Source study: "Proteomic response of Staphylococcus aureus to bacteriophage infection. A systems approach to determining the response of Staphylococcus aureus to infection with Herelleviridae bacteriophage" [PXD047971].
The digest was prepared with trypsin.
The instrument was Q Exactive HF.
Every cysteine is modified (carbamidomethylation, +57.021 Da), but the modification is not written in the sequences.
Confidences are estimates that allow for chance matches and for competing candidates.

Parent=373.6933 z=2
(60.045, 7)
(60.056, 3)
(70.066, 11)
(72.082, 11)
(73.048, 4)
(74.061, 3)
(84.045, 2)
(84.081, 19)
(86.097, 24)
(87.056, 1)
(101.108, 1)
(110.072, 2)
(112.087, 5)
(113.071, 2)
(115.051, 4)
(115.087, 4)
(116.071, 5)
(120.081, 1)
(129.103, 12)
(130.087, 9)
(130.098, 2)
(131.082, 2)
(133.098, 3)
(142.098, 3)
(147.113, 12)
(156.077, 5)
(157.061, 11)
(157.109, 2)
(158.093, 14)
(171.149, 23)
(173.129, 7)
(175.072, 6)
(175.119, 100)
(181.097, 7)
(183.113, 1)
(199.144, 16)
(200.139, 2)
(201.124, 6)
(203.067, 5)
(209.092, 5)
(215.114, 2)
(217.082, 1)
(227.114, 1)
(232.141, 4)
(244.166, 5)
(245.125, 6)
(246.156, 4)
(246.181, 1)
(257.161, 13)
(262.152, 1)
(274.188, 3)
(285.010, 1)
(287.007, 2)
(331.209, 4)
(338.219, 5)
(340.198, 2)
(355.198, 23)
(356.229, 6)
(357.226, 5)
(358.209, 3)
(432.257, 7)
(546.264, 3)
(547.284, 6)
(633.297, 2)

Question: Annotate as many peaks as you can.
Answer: imm(S) = 60.045, imm(E-H2O) = 84.045, imm(L/I) = 86.097, imm(R-NH3) = 112.087, y1-H2O = 157.109, y1-NH3 = 158.093, a2 = 173.129, y1 = 175.119, b2-H2O = 183.113, b2 = 201.124, y5^2+ = 245.125, y2 = 246.156, y6 = 546.264, y7 = 633.297

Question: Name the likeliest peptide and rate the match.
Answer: LSGGGEAR
Confidence: near certain, 98%

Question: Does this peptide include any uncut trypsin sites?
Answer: None present.